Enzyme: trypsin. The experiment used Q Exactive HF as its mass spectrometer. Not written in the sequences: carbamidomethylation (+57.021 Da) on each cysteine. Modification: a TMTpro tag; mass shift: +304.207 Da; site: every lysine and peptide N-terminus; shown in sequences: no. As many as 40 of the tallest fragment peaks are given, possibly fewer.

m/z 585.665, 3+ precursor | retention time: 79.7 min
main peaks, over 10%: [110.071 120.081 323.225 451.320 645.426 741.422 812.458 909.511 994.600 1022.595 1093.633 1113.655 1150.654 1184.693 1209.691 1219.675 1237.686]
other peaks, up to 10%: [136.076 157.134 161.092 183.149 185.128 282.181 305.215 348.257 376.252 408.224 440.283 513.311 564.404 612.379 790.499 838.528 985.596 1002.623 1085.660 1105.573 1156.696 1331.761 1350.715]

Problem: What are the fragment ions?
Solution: H immonium (110.07), internal IA-CO (157.13), y2 (161.09), internal IA (185.13), internal API (282.18), cleaved tag (305.22), a1 (348.26), b1 (376.25), b2 (513.31), b3 (612.38), b4 (741.42), b5 (812.46), b6 (909.51), a7 (994.60), b7 (1022.60), b8 (1093.63), b9 (1150.65), a10 (1209.69), b10-H2O (1219.68), b10 (1237.69), b11-H2O (1350.72)

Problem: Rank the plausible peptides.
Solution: AHVEAPIAGSMILAA
Posterior probability: 99%

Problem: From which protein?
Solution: NADH-ubiquinone oxidoreductase chain 4 (Mt-nd4, P05508), residues 219 to 233; it is shared, with other genes numbering 2.

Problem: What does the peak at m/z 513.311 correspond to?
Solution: For m/z 513.311, the assignment is b2: the first 2 residues (AH), charge 1+.